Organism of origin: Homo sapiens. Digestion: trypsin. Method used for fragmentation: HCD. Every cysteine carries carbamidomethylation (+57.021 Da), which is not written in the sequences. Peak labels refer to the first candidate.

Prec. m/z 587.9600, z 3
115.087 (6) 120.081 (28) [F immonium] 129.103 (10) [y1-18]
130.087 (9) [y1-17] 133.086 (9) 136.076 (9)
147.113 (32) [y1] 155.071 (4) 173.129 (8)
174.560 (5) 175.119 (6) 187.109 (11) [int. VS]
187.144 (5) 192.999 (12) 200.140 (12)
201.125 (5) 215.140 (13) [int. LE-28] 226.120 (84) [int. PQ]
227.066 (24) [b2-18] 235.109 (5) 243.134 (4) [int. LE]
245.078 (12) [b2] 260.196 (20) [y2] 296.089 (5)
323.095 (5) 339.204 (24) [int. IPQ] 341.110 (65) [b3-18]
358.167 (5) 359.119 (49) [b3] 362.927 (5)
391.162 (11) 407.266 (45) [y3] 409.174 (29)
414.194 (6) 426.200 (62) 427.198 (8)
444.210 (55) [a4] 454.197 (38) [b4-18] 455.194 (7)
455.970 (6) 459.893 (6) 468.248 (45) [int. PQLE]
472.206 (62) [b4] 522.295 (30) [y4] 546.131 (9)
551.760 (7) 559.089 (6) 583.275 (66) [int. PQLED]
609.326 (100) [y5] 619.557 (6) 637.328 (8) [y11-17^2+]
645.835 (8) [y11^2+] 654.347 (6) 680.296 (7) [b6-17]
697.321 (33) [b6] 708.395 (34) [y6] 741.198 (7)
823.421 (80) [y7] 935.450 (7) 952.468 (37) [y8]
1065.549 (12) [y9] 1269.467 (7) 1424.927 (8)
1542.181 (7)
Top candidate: EDNIPQLEDVSN(+0.98)FLK
Confidence: 99%
Modifications: deamidation on N12 | Chemical formula: C77H120N18O29 | Monoisotopic mass: 1760.8469 Da | Error: +6.4 ppm | Explained intensity: 77% | Protein match: Tryptophan 5-hydroxylase 1 (TPH1, P17752) | Position in protein: 208-222 | Precursor neutral mass: 1760.858 Da | Residues the ladder does not order: E1-D2, P5-Q6